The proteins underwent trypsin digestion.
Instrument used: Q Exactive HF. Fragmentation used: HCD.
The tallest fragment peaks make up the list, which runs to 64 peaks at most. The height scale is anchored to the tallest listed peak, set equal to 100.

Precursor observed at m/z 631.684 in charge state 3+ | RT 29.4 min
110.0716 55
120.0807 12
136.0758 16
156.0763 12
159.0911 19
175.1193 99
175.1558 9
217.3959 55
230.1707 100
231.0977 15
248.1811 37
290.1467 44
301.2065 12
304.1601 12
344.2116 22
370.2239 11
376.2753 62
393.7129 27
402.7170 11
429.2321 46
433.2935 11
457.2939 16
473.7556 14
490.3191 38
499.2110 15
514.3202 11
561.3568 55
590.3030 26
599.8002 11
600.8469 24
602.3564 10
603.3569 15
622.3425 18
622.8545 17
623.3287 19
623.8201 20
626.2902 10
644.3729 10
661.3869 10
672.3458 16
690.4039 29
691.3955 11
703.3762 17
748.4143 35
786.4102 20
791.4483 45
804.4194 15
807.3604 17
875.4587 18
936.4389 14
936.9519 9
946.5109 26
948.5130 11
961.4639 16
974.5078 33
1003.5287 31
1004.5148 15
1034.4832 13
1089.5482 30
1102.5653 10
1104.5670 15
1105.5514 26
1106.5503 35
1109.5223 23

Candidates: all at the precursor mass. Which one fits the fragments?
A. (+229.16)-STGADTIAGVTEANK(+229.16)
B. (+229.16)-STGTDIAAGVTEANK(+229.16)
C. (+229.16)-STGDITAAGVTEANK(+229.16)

C, peptide (+229.16)-STGDITAAGVTEANK(+229.16). The matched b and y ions number 8 for A, 9 for B and 11 for C.

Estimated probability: 99%
Matched peaks:
230.1707	tag ion
376.2753	y_1
490.3191	y_2
561.3568	y_3
590.3030	b_4
690.4039	y_4
703.3762	b_5
786.4102	b_6-H2O
791.4483	y_5
804.4194	b_6
875.4587	b_7
946.5109	b_8
1003.5287	b_9